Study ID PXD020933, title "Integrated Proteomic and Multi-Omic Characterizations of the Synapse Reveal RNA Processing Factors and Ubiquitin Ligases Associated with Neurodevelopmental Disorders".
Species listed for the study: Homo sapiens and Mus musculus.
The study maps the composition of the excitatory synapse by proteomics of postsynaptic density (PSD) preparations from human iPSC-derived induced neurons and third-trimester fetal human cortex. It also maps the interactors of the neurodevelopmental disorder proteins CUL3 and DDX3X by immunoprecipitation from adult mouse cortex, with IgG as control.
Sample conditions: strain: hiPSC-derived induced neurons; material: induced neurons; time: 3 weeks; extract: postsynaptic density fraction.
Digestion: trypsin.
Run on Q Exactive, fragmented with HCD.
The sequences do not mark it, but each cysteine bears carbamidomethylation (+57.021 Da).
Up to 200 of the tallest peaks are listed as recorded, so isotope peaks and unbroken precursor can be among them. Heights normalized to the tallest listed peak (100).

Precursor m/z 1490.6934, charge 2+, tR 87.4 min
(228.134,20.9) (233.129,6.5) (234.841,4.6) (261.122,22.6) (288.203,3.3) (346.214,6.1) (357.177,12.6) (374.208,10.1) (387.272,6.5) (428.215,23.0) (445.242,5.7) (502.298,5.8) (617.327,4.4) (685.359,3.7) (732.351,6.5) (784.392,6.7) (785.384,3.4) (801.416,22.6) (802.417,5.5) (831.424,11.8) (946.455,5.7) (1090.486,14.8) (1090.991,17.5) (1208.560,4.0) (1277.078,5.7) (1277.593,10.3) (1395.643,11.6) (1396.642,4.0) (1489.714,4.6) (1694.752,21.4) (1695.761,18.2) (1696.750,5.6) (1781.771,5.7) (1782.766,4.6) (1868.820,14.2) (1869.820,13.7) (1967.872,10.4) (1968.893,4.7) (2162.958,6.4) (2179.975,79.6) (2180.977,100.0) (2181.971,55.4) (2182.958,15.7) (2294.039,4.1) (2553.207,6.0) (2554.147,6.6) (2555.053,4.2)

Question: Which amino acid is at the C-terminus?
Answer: Arginine, i.e. R.

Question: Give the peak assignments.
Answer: 228.13 = b2 | 233.13 = int. PY-CO | 261.12 = int. PY | 288.20 = y2 | 357.18 = b3 | 374.21 = int. PYI | 387.27 = y3 | 428.22 = b4 | 445.24 = int. APYI | 502.30 = y4 | 617.33 = y5 | 685.36 = int. PYIPDV | 732.35 = y6 | 784.39 = b7-NH3 | 801.42 = b7 | 802.42 = b7 iso1 | 831.42 = y7 | 946.46 = y8 | 1090.49 = y20++ | 1090.99 = y20++ iso1 | 1277.08 = y23++ | 1395.64 = y12 | 1396.64 = y12 iso1 | 1694.75 = y15 | 1695.76 = y15 iso1 | 1696.75 = y15 iso2 | 1781.77 = y16 | 1782.77 = y16 iso1 | 1868.82 = y17 | 1869.82 = y17 iso1 | 1967.87 = y18 | 2162.96 = y20-NH3 | 2179.98 = y20 | 2180.98 = y20 iso1 | 2181.97 = y20 iso2 | 2182.96 = y20 iso3

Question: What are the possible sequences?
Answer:
1) NLEAPYIPDVSSPSDTSNFDVDDDVLR | very strong